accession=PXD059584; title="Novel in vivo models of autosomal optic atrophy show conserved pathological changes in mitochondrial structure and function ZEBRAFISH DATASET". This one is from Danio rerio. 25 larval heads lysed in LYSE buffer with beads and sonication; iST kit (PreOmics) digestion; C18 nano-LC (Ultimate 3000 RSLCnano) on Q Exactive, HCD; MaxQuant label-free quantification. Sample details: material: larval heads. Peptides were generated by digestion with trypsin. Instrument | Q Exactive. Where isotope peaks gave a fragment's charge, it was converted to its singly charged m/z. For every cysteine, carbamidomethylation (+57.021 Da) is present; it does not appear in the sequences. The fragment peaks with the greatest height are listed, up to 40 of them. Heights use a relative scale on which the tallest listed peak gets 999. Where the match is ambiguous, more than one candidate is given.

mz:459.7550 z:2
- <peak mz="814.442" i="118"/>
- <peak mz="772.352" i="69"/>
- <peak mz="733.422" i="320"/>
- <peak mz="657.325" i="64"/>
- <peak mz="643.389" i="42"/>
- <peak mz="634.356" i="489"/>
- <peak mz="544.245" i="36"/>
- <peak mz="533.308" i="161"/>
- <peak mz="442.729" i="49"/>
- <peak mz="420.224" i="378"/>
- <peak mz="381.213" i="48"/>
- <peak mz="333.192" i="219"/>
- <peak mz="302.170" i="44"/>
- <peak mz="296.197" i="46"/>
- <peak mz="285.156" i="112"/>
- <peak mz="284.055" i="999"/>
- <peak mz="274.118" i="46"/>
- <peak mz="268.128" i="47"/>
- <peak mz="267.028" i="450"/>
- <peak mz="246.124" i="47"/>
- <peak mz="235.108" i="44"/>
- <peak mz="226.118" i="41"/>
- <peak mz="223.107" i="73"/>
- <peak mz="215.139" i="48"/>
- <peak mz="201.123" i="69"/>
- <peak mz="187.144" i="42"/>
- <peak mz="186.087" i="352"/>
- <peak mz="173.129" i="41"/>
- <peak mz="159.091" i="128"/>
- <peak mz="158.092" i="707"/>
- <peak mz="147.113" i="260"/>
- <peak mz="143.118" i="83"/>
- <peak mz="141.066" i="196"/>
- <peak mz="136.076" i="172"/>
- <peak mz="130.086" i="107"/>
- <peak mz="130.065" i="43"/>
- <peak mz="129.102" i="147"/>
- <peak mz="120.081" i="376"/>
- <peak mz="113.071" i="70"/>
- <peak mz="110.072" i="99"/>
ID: NAVTISWK, probability 99%
Error: -1.8 ppm
Explained intensity: 55%
Protein match: Titin isoform X1 (ttn.2, A0AC58GHF7)
Residues: 19285-19292
Order not fixed by the main ion series: N1-A2
Explained peaks:
y1-H2O	129.102
y1-NH3	130.086
y1	147.113
a2	158.092
W immonium	159.091
int. VT-CO	173.129
b2	186.087
int. TI-CO	187.144
int. VT	201.123
int. TI	215.139
int. SW-CO	246.124
b3-NH3	268.128
int. SW	274.118
b3	285.156
int. TIS	302.170
y2	333.192
y3	420.224
y4	533.308
y5	634.356
y6	733.422